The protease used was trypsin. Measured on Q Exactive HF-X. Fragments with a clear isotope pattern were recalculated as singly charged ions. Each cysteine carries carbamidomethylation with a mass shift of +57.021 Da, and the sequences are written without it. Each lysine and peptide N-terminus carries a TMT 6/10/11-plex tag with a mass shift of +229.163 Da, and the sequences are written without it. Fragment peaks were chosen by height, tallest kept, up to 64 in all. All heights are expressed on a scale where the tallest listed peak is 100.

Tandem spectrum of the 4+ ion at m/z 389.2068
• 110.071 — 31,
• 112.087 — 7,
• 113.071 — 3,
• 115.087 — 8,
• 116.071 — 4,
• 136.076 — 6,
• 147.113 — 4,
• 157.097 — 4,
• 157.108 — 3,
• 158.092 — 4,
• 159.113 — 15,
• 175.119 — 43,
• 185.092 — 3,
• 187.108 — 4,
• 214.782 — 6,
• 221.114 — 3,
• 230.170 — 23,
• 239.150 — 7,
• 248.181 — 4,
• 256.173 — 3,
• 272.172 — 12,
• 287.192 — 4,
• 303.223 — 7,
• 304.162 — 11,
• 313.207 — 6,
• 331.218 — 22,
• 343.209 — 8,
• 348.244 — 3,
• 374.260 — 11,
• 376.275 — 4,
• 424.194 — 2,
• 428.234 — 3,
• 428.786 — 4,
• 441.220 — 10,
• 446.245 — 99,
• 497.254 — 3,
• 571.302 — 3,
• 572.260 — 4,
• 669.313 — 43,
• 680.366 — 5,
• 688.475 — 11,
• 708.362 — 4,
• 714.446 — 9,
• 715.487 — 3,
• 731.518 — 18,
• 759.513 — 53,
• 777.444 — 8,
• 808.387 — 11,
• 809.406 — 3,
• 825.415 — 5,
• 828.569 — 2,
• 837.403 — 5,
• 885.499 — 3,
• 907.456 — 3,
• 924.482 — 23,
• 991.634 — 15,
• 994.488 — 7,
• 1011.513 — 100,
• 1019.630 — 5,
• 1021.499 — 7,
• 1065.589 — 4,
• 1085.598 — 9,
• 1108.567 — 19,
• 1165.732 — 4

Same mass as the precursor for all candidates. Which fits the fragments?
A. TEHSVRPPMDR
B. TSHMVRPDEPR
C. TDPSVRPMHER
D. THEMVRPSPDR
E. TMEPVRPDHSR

C, namely TDPSVRPMHER. Per candidate, the matched b and y ions number 2 for A, 3 for B, 13 for C, 2 for D and 2 for E.

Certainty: 99%
Fragment annotation: {"175.12": "y1", "304.16": "y2", "441.22": "y3", "221.11": "y3++", "572.26": "y4", "669.31": "y5", "825.42": "y6", "924.48": "y7", "1011.51": "y8", "1108.57": "y9", "331.22": "b1", "446.25": "b2", "885.50": "b6", "157.11": "y1-H2O", "158.09": "y1-NH3", "424.19": "y3-NH3", "808.39": "y6-NH3", "907.46": "y7-NH3", "994.49": "y8-NH3", "497.25": "y8-H2O++", "428.23": "b2-H2O", "303.22": "a1", "157.10": "PS-CO internal", "159.11": "SV-CO internal", "185.09": "PS internal", "187.11": "SV internal", "343.21": "SVR internal", "110.07": "imm(H)", "112.09": "imm(R-NH3)", "230.17": "tag ion"}